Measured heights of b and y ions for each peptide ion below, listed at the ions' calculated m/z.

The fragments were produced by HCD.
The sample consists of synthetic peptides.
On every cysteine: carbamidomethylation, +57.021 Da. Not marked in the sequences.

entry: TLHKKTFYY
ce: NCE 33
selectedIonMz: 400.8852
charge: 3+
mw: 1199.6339
mz_values: [182.081, 215.139, 345.145, 352.198, 428.756, 480.293, 493.758, 709.436, 849.451]
intensity_values: [100, 11, 7, 20, 4, 6, 7, 5, 4]
annotation: ["y1", "b2", "y2", "b3", "b7++", "b4", "y7++", "b6", "y6"]

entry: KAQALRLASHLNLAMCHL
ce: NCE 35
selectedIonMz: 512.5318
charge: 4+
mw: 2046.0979
mz_values: [110.071, 132.102, 200.139, 269.161, 328.198, 359.549, 397.244, 399.235, 429.191, 435.258, 470.290, 472.953, 496.632, 512.319, 538.820, 560.232, 616.663, 631.269, 640.342, 652.383, 708.925, 744.444, 858.396]
intensity_values: [100, 28, 11, 45, 3, 8, 4, 4, 16, 42, 12, 7, 8, 25, 43, 16, 5, 25, 14, 15, 7, 12, 14]
annotation: ["immonium H", "y1", "b2", "y2", "b3", "b10+++", "b11+++", "b4", "y3", "b12+++", "b9++", "b13+++", "b14+++", "b5", "b10++", "y4", "y16+++", "y5", "y17+++", "b12++", "b13++", "b14++", "y7"]

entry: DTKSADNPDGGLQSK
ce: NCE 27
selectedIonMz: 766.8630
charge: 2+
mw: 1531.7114
mz_values: [147.113, 217.082, 234.145, 345.177, 362.203, 432.209, 475.287, 503.246, 532.309, 586.265, 589.330, 618.273, 658.826, 693.810, 704.357, 709.350, 732.316, 801.410, 829.369, 915.453, 944.396, 1030.480, 1058.438, 1101.517, 1171.523, 1188.549, 1299.581, 1386.613]
intensity_values: [6, 1, 22, 13, 10, 15, 4, 19, 4, 1, 38, 44, 48, 4, 5, 100, 20, 66, 4, 57, 24, 26, 3, 24, 10, 58, 10, 2]
annotation: ["y1", "b2", "y2", "b3", "y3", "b4", "y4", "b5", "y5", "b12++", "y6", "b6", "y13++", "b14++", "y7", "y14++", "b7", "y8", "b8", "y9", "b9", "y10", "b11", "y11", "b12", "y12", "b13", "b14"]

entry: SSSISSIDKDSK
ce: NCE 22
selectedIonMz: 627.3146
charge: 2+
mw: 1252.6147
mz_values: [147.113, 175.071, 234.145, 262.103, 349.172, 375.187, 440.225, 462.219, 477.267, 496.767, 540.283, 549.251, 583.799, 592.294, 662.336, 705.378, 777.362, 792.410, 879.442, 905.457, 992.526, 1020.484, 1079.558, 1107.516]
intensity_values: [7, 5, 100, 9, 4, 8, 2, 5, 20, 10, 33, 2, 6, 9, 2, 6, 9, 19, 44, 1, 5, 78, 5, 6]
annotation: ["y1", "b2", "y2", "b3", "y3", "b4", "y8++", "b5", "y4", "y9++", "y10++", "b6", "y11++", "y5", "b7", "y6", "b8", "y7", "y8", "b9", "y9", "b10", "y10", "b11"]

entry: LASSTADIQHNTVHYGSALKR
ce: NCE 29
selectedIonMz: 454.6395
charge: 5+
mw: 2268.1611
mz_values: [175.119, 185.128, 244.171, 272.160, 303.214, 311.175, 397.730, 416.298, 460.240, 461.581, 466.259, 487.335, 504.267, 512.757, 515.793, 531.277, 541.962, 566.317, 574.367, 580.304, 603.983, 623.339, 631.389, 637.666, 646.304, 666.677, 691.868, 695.687, 699.024, 755.897, 794.452, 812.439, 869.953, 905.471, 931.511]
intensity_values: [24, 54, 2, 4, 4, 4, 18, 2, 3, 22, 47, 5, 5, 2, 5, 7, 19, 5, 9, 69, 91, 26, 39, 100, 6, 58, 35, 12, 9, 15, 30, 8, 17, 11, 8]
annotation: ["y1", "b2", "y4++", "b3", "y2", "y8+++", "y7++", "y3", "b5", "y12+++", "y8++", "y4", "y13+++", "b10++", "y9++", "b6", "y14+++", "y10++", "y5", "y15+++", "y16+++", "y11++", "y6", "y17+++", "b7", "y18+++", "y12++", "y19+++", "b20+++", "y13++", "y7", "y14++", "y15++", "y16++", "y8"]